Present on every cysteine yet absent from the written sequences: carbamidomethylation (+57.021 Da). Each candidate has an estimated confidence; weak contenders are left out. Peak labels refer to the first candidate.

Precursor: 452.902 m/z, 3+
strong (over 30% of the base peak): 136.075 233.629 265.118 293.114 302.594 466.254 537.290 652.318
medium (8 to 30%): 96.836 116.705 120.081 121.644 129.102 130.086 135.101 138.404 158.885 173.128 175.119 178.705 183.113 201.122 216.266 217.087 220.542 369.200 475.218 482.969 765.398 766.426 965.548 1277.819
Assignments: imm(Y) (136.075), y4 (466.254), y4^2+ (233.629), b2 (293.114), a2 (265.118), y5 (537.290), y6 (652.318), VT internal (201.122), y7 (765.398), VT-CO internal (173.128), b4-H2O (475.218), y1 (175.119), y3 (369.200), VT-H2O internal (183.113)
Matches: {"YEVTVIDAPGHR": "99%"}
Backbone bonds with an ion: 7 of 11
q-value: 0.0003
Protein: Elongation factor 1-alpha (ASPBRDRAFT_180763, A0A1L9UG37)
Location: 86-97
Species: Aspergillus brasiliensis
Precursor neutral mass: 1355.684 Da

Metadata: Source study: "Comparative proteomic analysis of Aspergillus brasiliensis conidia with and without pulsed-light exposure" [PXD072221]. Biological source: Aspergillus brasiliensis CBS 101740. Experimental condition: strain: CBS 101740; material: conidia; treatment: untreated control; dose: 0 J/cm2. The sample was digested using trypsin. Instrument of acquisition: Q Exactive HF.